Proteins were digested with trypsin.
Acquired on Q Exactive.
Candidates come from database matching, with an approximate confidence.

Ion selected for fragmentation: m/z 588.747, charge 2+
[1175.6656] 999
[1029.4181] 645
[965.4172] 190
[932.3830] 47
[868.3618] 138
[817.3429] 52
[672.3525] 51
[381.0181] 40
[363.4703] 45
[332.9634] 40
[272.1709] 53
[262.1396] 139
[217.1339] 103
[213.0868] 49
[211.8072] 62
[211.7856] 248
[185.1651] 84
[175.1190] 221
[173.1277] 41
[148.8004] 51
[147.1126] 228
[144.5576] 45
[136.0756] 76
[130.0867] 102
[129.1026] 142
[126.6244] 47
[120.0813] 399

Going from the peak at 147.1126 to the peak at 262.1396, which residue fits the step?
The difference is 115.0270, which corresponds to aspartate (D), residue mass 115.0269.

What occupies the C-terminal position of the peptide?
Lysine, i.e. K.

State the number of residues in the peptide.
10 residues.

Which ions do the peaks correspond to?
120.0813 Imm-F | 129.1026 y1-H2O+ | 130.0867 y1-NH3+ | 136.0756 Imm-Y | 147.1126 y1+ | 213.0868 internal PD | 217.1339 a2+ | 262.1396 y2+ | 817.3429 y7+ | 868.3618 y8-CH4SO+ | 965.4172 y9-CH4SO+ | 1029.4181 y9+

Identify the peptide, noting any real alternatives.
FPDM[+15.9949]SSAYDK
Probability: 99%
Other candidates: none

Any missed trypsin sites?
There are none.

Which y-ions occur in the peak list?
y1, y2, y7 and y9.

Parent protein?
Purine nucleoside phosphorylase 1 (punA, P46354), residues 151 to 160.

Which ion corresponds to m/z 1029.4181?
The ion y9+ gives the peak at m/z 1029.4181; it corresponds to the last 9 residues (PDMSSAYDK), charge 1+.